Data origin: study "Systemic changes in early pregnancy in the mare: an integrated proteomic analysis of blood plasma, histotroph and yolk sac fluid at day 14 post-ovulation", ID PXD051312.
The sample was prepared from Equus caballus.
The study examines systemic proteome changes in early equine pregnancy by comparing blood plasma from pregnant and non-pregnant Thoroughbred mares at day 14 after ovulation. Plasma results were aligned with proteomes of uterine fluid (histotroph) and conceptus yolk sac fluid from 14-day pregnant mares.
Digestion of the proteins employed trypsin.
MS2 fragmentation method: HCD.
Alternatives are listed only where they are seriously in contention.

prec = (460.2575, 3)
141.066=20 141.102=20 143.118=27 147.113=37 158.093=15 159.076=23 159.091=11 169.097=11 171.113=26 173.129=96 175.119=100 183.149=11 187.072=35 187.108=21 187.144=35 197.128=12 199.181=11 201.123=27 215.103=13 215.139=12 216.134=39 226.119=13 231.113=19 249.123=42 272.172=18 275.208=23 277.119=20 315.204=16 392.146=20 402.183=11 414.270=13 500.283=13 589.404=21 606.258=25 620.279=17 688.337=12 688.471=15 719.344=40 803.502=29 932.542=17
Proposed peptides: {"LGEFEDVSKVKK": "99%"}
PTMs: none | Calculated monoisotopic mass: 1377.7504 Da | Explained intensity: 20% | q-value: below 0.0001 | Protein match: Tubulin folding cofactor B (TBCB, A0A9L0S381) | Location: 149-160 | Protein's organism: Equus caballus | Neutral mass: 1377.751 Da | Residues whose order the peaks leave open: L1-G2, E3-F4, S8-V10
Explained peaks:
147.113 y1
275.208 y2
589.404 y5
688.471 y6
803.502 y7
932.542 y8
171.113 b2
143.118 a2